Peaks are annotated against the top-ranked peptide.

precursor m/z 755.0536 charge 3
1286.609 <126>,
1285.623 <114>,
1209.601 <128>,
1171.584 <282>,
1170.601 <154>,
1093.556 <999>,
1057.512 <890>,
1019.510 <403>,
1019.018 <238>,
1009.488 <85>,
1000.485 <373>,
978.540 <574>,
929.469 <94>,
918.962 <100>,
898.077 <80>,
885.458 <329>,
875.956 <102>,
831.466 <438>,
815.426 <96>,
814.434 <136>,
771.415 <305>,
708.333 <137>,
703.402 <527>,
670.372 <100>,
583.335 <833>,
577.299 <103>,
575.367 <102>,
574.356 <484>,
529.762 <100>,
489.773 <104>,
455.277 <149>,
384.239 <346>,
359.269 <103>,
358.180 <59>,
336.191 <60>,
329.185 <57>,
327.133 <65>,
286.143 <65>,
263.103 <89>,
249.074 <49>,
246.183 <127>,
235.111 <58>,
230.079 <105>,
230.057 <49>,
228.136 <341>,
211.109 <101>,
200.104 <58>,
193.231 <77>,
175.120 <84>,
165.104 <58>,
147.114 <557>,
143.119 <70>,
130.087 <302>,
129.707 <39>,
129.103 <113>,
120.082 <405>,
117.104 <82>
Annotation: 147.114 = y1; 246.183 = y2; 359.269 = y3; 574.356 = y5; 703.402 = y6; 831.466 = y7; 978.540 = y8; 489.773 = y8^2; 1093.556 = y9; 384.239 = b3; 455.277 = b4; 583.335 = b5; 670.372 = b6; 771.415 = b7; 885.458 = b8; 1000.485 = b9; 1057.512 = b10; 1170.601 = b11; 1285.623 = b12; 1009.488 = b18^2; 129.103 = y1-H2O; 130.087 = y1-NH3; 814.434 = y7-NH3; 708.333 = b13-NH3^2; 200.104 = int. QA; 228.136 = int. VQ; 230.079 = int. ND; 235.111 = int. DF-CO; 263.103 = int. DF; 286.143 = int. DGL; 329.185 = int. SQL; 120.082 = imm(F)
Proposed sequence: RVQAQSTNDGLDFQESQLVK
Confidence: very strong
Intensity explained: 77%
Species: Homo sapiens

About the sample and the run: Organism of origin: Homo sapiens. For these spectra the fragmentation method was HCD.